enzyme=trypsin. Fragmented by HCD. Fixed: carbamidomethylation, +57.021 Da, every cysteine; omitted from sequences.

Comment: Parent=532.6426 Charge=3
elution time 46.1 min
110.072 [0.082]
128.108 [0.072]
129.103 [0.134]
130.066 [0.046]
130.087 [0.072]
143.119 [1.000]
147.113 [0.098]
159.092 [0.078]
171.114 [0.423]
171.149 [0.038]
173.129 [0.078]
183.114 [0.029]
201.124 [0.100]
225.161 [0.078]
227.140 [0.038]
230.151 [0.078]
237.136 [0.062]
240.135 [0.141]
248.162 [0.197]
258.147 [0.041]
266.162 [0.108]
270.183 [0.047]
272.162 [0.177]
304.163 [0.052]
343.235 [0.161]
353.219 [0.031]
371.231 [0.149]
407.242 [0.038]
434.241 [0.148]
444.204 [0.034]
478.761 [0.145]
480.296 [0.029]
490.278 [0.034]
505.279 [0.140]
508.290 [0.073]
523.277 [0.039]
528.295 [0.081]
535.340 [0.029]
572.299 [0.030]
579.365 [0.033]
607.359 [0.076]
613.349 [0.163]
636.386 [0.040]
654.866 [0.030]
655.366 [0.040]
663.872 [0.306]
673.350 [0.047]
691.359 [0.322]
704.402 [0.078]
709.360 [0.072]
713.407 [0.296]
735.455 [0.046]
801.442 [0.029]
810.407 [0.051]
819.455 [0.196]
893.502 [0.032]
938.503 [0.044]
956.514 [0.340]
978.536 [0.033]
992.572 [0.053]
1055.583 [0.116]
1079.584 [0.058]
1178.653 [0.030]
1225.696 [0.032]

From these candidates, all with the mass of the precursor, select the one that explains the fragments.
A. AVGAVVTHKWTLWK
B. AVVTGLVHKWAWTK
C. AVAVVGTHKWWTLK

AVVTGLVHKWAWTK, labeled B.

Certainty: 99%
Fragment assignments: 110.072 H immonium, 129.103 y1-H2O+, 130.087 y1-NH3+, 143.119 a2+, 147.113 y1+, 159.092 W immonium, 171.114 b2+, 173.129 internal-VT-CO, 183.114 internal-VT-H2O, 201.124 internal-VT, 230.151 y2-H2O+, 237.136 internal-VH, 240.135 internal-VTG-H2O, 248.162 y2+, 258.147 internal-VTG, 266.162 internal-HK, 270.183 b3+, 272.162 internal-TGL, 343.235 a4+, 353.219 b4-H2O+, 371.231 b4+, 407.242 internal-GLVH, 434.241 y3+, 444.204 internal-WAW, 478.761 y7++, 505.279 y4+, 523.277 internal-HKWA, 528.295 y8++, 572.299 internal-KWAW, 613.349 y10++, 654.866 y11-H2O++, 655.366 y11-H2O++ iso1, 663.872 y11++, 673.350 y5-H2O+, 691.359 y5+, 704.402 y12-H2O++, 713.407 y12++, 801.442 y6-H2O+, 819.455 y6+, 938.503 y7-H2O+, 956.514 y7+, 1055.583 y8+, 1225.696 y10+